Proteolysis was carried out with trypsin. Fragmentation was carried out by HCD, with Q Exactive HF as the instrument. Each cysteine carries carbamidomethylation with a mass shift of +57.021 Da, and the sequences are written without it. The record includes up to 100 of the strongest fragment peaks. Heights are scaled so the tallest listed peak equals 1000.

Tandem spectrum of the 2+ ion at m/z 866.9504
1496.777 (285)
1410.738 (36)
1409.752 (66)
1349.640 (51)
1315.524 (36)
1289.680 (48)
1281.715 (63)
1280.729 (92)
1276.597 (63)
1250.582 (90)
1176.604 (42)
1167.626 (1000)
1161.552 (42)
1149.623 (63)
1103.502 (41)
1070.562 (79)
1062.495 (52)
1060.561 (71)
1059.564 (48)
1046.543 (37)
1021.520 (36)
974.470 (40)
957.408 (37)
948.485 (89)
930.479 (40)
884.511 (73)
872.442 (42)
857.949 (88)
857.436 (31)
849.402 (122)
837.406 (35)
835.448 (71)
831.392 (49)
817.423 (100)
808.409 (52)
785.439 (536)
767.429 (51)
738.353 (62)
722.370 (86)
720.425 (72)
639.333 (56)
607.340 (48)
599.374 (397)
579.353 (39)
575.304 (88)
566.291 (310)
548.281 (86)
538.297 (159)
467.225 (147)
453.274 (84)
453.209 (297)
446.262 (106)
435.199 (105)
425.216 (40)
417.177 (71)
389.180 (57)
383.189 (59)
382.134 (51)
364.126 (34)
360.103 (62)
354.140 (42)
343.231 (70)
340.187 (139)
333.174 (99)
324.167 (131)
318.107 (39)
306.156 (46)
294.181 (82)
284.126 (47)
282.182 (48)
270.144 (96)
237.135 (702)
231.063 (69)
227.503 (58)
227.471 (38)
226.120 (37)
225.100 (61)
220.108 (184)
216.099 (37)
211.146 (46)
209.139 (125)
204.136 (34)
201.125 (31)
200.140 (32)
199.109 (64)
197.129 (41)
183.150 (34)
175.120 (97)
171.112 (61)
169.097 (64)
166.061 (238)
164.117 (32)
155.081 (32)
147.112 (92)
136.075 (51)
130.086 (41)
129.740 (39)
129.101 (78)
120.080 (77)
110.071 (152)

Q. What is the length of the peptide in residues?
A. Length: 16 residues.

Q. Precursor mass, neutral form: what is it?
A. Neutral mass = 2 × (m/z − 1.00728) = 1731.886 Da.

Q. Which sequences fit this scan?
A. VHSELPGEVPLELGEK
Probability correct: 90%

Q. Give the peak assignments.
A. 110.071 is imm(H); 129.101 is y1-H2O; 130.086 is y1-NH3; 147.112 is y1; 155.081 is internal PG; 171.112 is internal LG; 183.150 is internal LP-CO; 197.129 is internal VP; 209.139 is a2; 211.146 is internal LP; 225.100 is internal HS; 237.135 is b2; 284.126 is internal PGE; 306.156 is b3-H2O; 324.167 is b3; 333.174 is y3; 340.187 is internal ELP; 354.140 is internal HSE; 383.189 is internal PGEV; 425.216 is b8 2+; 435.199 is b4-H2O; 446.262 is y4; 453.209 is b4; 453.274 is internal PLEL; 467.225 is internal HSEL; 538.297 is a5; 548.281 is b5-H2O; 566.291 is b5; 575.304 is y5; 639.333 is internal PLELGE; 767.429 is y7-H2O; 785.439 is y7; 808.409 is y15-H2O 2+; 817.423 is y15 2+; 831.392 is b8-H2O; 849.402 is b8; 857.949 is p-H2O 2+; 884.511 is y8; 930.479 is b9-H2O; 948.485 is b9; 1070.562 is y10; 1149.623 is y11-H2O; 1167.626 is y11; 1280.729 is y12; 1409.752 is y13; 1496.777 is y14

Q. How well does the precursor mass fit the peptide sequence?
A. The theoretical value, m/z 866.9594, yields a relative error of -10.4 ppm.

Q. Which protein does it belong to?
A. Involucrin (IVL, A0ABI0P6Q9), residues 47 to 62.